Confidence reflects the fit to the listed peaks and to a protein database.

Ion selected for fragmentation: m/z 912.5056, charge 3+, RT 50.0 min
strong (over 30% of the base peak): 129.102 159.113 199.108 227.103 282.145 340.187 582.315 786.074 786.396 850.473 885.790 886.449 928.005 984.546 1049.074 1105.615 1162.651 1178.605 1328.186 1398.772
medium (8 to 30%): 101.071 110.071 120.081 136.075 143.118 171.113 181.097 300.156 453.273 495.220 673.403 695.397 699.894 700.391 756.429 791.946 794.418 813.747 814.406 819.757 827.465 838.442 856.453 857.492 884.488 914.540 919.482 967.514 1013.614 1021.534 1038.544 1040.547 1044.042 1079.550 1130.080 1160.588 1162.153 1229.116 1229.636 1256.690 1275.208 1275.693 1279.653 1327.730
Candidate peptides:
* SVPEILELSNAAIAANEVQIEKQLR (prob. 99%)
Calculated monoisotopic mass: 2734.4865 Da
Precursor error: +3.1 ppm
Intensity explained: 45%
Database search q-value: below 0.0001
Source protein: DNA 3'-5' helicase (Amuc_0683, B2UPY5)
Residues: 307-331
Species: Akkermansia muciniphila
Neutral mass: 2734.495 Da
Order taken from the database: S1-V2, P3-E4, N16-E17, Q19-I20, E21-R25
Ions assigned:
imm. Q 101.07
a2 159.11
internal PEI 340.19
internal PEIL 453.27
internal PEILE 582.32
y5 673.40
internal PEILEL 695.40
y12^2 699.89
y12^2 13C 700.39
y13^2 756.43
y14^2 791.95
y15^2 827.47
y23^3 850.47
y16^2 884.49
y7 914.54
y17-NH3^2 919.48
y17^2 928.01
y18^2 984.55
y8 1013.61
y19-NH3^2 1040.55
y19^2 1049.07
y20^2 1105.62
y21^2 1162.15
y21^2 13C 1162.65
y10 1256.69
y23^2 1275.21
y11 1327.73
y12 1398.77

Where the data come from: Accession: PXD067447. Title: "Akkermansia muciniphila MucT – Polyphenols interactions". Species of origin: Akkermansia muciniphila ATCC BAA-835. The study examines how the gut bacterium Akkermansia muciniphila MucT adapts at the proteome level to dietary proanthocyanidins, with attention to iron acquisition and xenosiderophore uptake. Cultures were grown in basal medium with cranberry PACs, grape skin PACs, urolithin A or a vehicle control, in triplicate, and harvested after 12 and 21 hours. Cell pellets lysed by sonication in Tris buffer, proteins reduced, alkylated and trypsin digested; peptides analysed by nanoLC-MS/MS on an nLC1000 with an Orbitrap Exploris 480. Experimental condition: strain: MucT (ATCC BAA-835); material: cells; medium: basal medium; treatment: vehicle control; time: 12 h. enzyme=trypsin. Setup: Orbitrap Exploris 480, HCD.